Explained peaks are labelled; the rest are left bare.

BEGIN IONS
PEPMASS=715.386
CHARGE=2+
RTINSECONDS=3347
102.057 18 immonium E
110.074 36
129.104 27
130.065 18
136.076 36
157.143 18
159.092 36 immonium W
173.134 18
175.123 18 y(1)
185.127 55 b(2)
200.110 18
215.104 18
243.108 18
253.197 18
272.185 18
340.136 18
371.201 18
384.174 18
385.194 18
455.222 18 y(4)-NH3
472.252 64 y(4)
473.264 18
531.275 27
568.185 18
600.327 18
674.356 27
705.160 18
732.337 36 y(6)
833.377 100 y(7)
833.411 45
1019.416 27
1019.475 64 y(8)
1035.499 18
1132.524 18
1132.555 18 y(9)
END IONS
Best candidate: ALLLWTMEPAER, confident
Modifications: none | Formula: C65H104N16O18S | Calculated mass: 1428.7435 Da | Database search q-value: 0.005 | Neutral mass: 1428.757 Da | Stretches of unproven order: A1-L2, M7-E8, P9-E11

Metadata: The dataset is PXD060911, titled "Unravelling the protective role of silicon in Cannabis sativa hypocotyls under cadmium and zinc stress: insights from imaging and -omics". The biological material was derived from Cannabis sativa. The proteins were cleaved with trypsin. Data were collected with CID fragmentation on TripleTOF 6600.